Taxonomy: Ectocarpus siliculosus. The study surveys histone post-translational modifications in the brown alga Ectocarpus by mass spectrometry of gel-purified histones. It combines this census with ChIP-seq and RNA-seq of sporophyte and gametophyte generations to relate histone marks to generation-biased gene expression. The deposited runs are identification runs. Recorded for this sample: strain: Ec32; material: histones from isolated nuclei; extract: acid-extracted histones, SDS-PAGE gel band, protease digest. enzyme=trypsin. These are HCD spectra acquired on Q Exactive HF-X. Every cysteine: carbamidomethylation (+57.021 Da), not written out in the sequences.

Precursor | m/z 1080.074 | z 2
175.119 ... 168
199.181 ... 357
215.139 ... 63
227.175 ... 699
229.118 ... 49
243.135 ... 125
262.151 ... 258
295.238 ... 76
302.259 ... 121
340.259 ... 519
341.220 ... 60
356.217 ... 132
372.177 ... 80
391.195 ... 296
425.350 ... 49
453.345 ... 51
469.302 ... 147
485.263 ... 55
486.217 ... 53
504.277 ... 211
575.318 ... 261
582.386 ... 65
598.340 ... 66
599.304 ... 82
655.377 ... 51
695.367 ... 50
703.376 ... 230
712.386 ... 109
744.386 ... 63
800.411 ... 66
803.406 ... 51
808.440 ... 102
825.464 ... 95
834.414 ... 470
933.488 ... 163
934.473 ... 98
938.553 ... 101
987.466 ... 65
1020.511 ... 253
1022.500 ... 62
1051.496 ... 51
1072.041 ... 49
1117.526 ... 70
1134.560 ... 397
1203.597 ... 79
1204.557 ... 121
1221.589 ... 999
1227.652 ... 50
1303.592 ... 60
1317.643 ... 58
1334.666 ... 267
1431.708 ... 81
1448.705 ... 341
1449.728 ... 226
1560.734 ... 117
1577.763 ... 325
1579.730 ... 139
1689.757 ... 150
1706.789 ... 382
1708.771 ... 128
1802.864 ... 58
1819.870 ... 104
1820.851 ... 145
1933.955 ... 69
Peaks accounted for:
175.119 → y(1)
262.151 → y(2)
391.195 → y(3)
504.277 → y(4)
575.318 → y(5)
703.376 → y(6)
834.414 → y(7)
933.488 → y(8)
1020.511 → y(9)
1134.560 → y(10)
1221.589 → y(11)
1334.666 → y(12)
1448.705 → y(13)
1577.763 → y(14)
1706.789 → y(15)
1819.870 → y(16)
227.175 → b(2)
340.259 → b(3)
453.345 → b(4)
582.386 → b(5)
825.464 → b(7)
938.553 → b(8)
1117.526 → y(10)-17
1203.597 → y(11)-18
1204.557 → y(11)-17
1317.643 → y(12)-17
1431.708 → y(13)-17
1560.734 → y(14)-17
1689.757 → y(15)-17
1802.864 → y(16)-17
808.440 → b(7)-17
199.181 → a(2)
425.350 → a(4)
215.139 → internal-LE-28
243.135 → internal-LE
356.217 → internal-LLE
372.177 → internal-LEE
469.302 → internal-LLLE
485.263 → internal-LLEE
486.217 → internal-LEEN
Plausible peptides:
* LLLLEENLSNSVMQALESR - 0.99
PTMs: none
Theoretical neutral mass: 2158.1304 Da
Source protein: L-type lectin-like domain-containing protein (Esi_0025_0050, D7FTE2)
Species: Ectocarpus siliculosus
Neutral mass: 2158.133 Da
Stretches of unproven order: none